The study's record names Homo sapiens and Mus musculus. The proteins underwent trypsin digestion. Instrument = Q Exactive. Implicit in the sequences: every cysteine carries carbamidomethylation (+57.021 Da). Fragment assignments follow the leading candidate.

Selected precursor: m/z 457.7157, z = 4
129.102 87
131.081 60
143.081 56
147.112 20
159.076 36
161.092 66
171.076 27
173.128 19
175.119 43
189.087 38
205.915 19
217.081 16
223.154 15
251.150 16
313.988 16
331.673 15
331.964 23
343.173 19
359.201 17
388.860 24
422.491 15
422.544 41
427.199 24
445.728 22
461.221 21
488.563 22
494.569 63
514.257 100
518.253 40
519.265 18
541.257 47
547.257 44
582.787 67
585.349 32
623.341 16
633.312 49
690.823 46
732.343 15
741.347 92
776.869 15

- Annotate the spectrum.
  int(SA-CO) 131.081; int(SA) 159.076; a2 161.092; b2-H2O 171.076; y1 175.119; b2 189.087; int(TD) 217.081; y5(2+) 331.673; y8(3+) 343.173; y9(3+) 388.860; y10(3+) 422.544; y7(2+) 445.728; y12(3+) 494.569; y8(2+) 514.257; y14(3+) 547.257; y9(2+) 582.787; y10(2+) 633.312; y11(2+) 690.823; y12-H2O(2+) 732.343; y12(2+) 741.347; y13(2+) 776.869

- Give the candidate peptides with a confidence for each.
  STSATDTHHVEMARER (0.99)

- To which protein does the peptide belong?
  Branched-chain alpha-ketoacid dehydrogenase kinase (BCKDK, O14874, Homo sapiens), residues 31 to 46.